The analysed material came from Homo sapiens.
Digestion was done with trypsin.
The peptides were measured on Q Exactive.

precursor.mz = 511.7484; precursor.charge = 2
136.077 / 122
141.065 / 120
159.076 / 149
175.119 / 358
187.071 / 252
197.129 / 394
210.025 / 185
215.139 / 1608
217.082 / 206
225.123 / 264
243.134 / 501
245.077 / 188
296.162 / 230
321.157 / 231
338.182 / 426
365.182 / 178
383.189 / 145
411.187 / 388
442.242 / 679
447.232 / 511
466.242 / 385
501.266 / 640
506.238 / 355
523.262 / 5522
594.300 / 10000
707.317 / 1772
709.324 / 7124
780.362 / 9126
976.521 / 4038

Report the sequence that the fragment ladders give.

The precursor ion at m/z 511.7484 carries charge 2+, so its neutral mass is 1021.482 Da.

The y ladder begins at 19.018 (water plus a proton) and is read from the C-terminus:
y1 175.119: +156.101 = R
y2 338.182: +163.063 = Y
y3 466.242: +128.060 = Q
y4 523.262: +57.020 = G
y5 594.300: +71.038 = A
y6 709.324: +115.024 = D
y7 780.362: +71.038 = A
Delta (MH+ - last y): 242.13 = a mass that would fit E + L/I, or K + N

Partial sequence: [242.13]ADAGQYR.

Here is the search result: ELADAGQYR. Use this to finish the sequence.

242.13 Da is EL, whose residues add up to 242.127.
Calculated mass 1021.483 Da; observed 1021.482 Da.

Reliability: confident, 99%
Fragment matches:
136.077,imm(Y)
159.076,int AD-CO
175.119,y1
187.071,int AD
215.139,a2
225.123,b2-H2O
243.134,b2
296.162,b3-H2O
321.157,y2-NH3
338.182,y2
411.187,b4-H2O
447.232,y8++
466.242,y3
506.238,y4-NH3
523.262,y4
594.300,y5
709.324,y6
780.362,y7